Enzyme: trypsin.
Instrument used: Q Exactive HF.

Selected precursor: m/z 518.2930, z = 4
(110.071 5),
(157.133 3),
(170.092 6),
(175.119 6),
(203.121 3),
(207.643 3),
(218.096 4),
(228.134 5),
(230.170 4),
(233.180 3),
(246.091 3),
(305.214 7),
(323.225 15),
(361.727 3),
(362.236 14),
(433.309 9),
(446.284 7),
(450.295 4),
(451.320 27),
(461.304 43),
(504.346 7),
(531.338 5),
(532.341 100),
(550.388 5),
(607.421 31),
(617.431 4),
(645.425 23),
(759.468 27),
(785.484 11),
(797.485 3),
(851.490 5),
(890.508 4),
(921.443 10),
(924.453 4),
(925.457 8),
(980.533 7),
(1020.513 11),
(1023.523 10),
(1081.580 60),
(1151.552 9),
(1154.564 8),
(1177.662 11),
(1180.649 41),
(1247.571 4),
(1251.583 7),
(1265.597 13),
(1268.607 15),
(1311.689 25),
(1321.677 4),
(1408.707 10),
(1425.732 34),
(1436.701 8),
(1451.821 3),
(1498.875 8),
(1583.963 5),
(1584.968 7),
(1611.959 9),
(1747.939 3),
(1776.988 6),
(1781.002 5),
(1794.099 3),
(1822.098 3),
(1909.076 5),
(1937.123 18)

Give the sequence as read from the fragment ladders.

The neutral mass of the precursor (m/z 518.2930, 4+) is 2069.143 Da.

y series, C-terminal end first, starting from the mass of water plus a proton (19.018):
y1 175.119: +156.101 = R
y2 607.421: +432.302 = K(+304.21)
y4 851.490: +244.069 = a gap consistent with D + E, or M(+15.99) + P
y5 980.533: +129.043 = E
y6 1081.580: +101.047 = T
y7 1180.649: +99.069 = V
y8 1311.689: +131.040 = M
y9 1425.732: +114.043 = N
Step from the final y ion to the whole peptide (MH+): 644.42 = a gap (residues unknown)

b ladder as read from the N-terminus, with a proton (1.007) as the base:
b1 362.236: +361.229 = G with the terminal +304.21
b2 461.304: +99.068 = V
b3 532.341: +71.037 = A
b4 645.425: +113.084 = L/I
b5 759.468: +114.043 = N
b6 890.508: +131.040 = M

Putting the steps together: [TMTpro]-GVALNMVTE[244.069 Da]K[TMTpro]R. This is not a full sequence. I and L are not distinguished.

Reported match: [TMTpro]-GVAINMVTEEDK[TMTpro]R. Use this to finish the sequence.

244.069 = ED (calculated 244.070)
The whole peptide comes to 2069.144 Da, against 2069.143 measured.

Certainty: confident, 99%
Fragment annotation: 175.12 (y1), 607.42 (y2), 361.73 (y3(2+)), 851.49 (y4), 980.53 (y5), 1081.58 (y6), 1180.65 (y7), 1311.69 (y8), 1425.73 (y9), 362.24 (b1), 461.30 (b2), 532.34 (b3), 645.43 (b4), 759.47 (b5), 890.51 (b6), 1408.71 (y9-17), 433.31 (a2), 504.35 (a3), 617.43 (a4), 218.10 (internal-NM-28), 228.13 (internal-IN), 246.09 (internal-NM), 305.21 (intact tag)